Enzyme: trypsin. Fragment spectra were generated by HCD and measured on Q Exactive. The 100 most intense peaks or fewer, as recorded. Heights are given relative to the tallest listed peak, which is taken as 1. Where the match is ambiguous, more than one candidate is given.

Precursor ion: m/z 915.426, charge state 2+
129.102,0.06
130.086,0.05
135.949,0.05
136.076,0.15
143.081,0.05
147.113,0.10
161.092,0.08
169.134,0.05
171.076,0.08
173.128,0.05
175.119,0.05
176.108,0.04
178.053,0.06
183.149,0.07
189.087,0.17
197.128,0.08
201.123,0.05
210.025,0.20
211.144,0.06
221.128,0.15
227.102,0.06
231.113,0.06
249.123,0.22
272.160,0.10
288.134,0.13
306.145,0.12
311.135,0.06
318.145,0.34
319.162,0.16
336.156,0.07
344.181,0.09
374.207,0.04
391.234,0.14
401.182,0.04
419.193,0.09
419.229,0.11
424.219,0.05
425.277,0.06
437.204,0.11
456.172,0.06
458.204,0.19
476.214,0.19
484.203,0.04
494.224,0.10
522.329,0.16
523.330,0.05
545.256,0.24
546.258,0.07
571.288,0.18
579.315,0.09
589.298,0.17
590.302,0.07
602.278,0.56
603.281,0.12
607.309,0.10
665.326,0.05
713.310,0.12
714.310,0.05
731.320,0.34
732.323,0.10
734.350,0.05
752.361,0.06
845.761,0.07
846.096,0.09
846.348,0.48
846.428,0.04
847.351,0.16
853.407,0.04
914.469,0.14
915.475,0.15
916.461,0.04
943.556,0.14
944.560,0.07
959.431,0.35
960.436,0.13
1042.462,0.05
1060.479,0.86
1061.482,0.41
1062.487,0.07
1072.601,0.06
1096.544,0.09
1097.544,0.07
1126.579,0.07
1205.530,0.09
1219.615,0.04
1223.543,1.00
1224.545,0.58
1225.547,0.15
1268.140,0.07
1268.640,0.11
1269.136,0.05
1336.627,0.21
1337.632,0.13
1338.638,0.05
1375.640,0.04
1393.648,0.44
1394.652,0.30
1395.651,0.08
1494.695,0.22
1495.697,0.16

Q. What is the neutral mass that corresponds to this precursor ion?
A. M = (m/z − 1.00728) × 2 = 1828.837 Da.

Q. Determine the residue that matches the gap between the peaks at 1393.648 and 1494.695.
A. A residue mass of 101.048, that of threonine (T), matches the observed gap of 101.047.

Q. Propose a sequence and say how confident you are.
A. {"STFTGLYTLDEGPEGDK": "secure"}

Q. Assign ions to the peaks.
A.
y1: 147.11
y3: 319.16
y5: 545.26
y6: 602.28
y7: 731.32
y8: 846.35
y9: 959.43
y10: 1060.48
y11: 1223.54
y12: 1336.63
y13: 1393.65
y14: 1494.70
b2: 189.09
b3: 336.16
b4: 437.20
b5: 494.22
b6: 607.31
y1-H2O: 129.10
y1-NH3: 130.09
y7-H2O: 713.31
y10-H2O: 1042.46
y11-H2O: 1205.53
y13-H2O: 1375.64
b2-H2O: 171.08
b3-H2O: 318.15
b4-H2O: 419.19
b5-H2O: 476.21
b6-H2O: 589.30
b7-H2O: 752.36
b8-H2O: 853.41
a2: 161.09
a6: 579.32
int TF-CO: 221.13
int PE: 227.10
int TF-H2O: 231.11
int TF: 249.12
int TGL: 272.16
int FTG-H2O: 288.13
int FTG: 306.15
int FTGL: 419.23
imm. Y: 136.08
y5 13C: 546.26
b6-H2O 13C: 590.30
y6 13C: 603.28
y7-H2O 13C: 714.31
y7 13C: 732.32
y8 13C: 847.35
y9 13C: 960.44
y10 13C: 1061.48
y10 13C2: 1062.49
y11 13C: 1224.55
y11 13C2: 1225.55
y12 13C: 1337.63
y12 13C2: 1338.64
y13 13C: 1394.65
y13 13C2: 1395.65
y14 13C: 1495.70

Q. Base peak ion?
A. m/z 1223.543 is assigned as y11, that is, the last 11 residues (YTLDEGPEGDK), charge 1+.

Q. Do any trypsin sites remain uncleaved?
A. No missed sites.

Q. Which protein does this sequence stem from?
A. Glutathione synthetase (PLOB_00035305, A0ABN8S4V9), residues 332 to 348.